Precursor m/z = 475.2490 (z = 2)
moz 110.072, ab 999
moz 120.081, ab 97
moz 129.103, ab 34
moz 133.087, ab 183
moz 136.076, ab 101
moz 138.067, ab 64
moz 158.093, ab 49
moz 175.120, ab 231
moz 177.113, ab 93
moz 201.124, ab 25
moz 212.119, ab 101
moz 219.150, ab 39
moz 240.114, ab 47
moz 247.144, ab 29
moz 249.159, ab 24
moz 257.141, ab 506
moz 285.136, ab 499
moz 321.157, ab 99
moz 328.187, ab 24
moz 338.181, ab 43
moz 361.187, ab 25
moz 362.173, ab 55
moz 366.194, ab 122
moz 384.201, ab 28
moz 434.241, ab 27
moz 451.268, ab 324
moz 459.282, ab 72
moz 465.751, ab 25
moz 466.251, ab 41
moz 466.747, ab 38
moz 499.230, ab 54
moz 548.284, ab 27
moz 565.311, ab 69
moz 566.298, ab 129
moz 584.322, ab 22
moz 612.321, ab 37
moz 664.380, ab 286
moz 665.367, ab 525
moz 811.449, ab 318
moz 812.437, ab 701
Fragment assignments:
110.07  imm. H
120.08  imm. F
136.08  imm. Y
158.09  y1-NH3+
175.12  y1+
219.15  int. FV-CO
247.14  int. FV
257.14  a2+
285.14  b2+
321.16  y2-NH3+
328.19  int. VN(deam)L
338.18  y2+
362.17  int. FVN(deam)
366.19  b3-H2O+
384.20  b3+
434.24  y3-NH3+
451.27  y3+
466.25  p-H2O++
499.23  b4+
548.28  y4-H2O+
566.30  y4+
584.32  a5+
612.32  b5+
665.37  y5+
812.44  y6+
Possible peptides:
#1 HFVN(deam)LYR	high, 99%
Modifications: deamidation on N4 | Calculated monoisotopic mass: 948.4818 Da | Backbone bonds with an ion: 6 of 6 | Protein: 2-oxoglutarate and iron-dependent oxygenase domain-containing protein 3 (OGFOD3, Q6PK18) | Organism: Homo sapiens | Precursor neutral mass: 948.483 Da

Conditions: The sample was taken from Homo sapiens. Enzyme: trypsin. Ion dissociation was performed by HCD.